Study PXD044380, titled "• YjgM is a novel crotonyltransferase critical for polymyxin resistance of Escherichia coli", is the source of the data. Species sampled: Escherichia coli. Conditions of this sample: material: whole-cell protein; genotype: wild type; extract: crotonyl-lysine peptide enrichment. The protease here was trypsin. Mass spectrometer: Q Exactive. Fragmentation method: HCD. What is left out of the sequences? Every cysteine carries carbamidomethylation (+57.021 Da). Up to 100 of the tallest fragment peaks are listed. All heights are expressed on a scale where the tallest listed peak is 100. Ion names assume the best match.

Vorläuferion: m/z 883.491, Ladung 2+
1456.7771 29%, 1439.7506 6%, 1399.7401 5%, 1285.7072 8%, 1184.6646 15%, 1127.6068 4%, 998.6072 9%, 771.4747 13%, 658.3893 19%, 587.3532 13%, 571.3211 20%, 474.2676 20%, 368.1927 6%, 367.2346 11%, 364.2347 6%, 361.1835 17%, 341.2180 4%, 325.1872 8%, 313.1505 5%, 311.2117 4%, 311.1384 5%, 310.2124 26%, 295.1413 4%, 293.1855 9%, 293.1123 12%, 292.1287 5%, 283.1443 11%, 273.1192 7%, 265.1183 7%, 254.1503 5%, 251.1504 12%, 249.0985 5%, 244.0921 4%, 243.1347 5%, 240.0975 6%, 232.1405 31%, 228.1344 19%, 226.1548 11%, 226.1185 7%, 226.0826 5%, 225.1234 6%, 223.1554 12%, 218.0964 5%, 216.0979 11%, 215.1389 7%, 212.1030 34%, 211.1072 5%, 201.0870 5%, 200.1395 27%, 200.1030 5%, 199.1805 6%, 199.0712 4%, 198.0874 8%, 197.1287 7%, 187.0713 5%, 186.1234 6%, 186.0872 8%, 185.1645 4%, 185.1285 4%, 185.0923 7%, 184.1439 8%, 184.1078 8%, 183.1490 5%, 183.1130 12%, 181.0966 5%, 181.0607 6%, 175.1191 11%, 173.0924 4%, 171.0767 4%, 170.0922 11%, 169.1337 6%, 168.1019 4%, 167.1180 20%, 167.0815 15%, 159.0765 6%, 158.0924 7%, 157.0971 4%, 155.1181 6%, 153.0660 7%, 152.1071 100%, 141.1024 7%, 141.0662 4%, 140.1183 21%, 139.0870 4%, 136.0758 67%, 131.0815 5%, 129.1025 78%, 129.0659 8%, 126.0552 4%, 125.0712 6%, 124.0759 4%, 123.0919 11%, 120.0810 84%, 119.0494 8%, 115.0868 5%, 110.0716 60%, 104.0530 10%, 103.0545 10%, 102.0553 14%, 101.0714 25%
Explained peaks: 175.12: y1 +R; 232.14: y2 +G; 361.18: y3 +E; 474.27: y4 +L; 587.35: y5 +L; 658.39: y6 +A; 771.47: y7 +L; 998.61: y9 +NL; 1184.66: y11 +GE; 1285.71: y12 +T; 1456.78: y14 +GN; 310.21: b2 +LK(cr); 367.23: b3 +G; 158.09: y1-NH3; 1439.75: y14-NH3; 293.19: b2-NH3; 102.06: immonium E
Proposed peptides:
  LK(cr)GNTGENLLALLEGR [0.99]
Mods: crotonylation on K2
Explained intensity: 20%
Cleavages seen: 12 of 15
From protein: Small ribosomal subunit protein uS4 (rpsD, P0A7W0)
Position in protein: 82-97
Protein's organism: Escherichia coli
Residues whose order the peaks leave open: L1-K2, G6-E7, N8-L9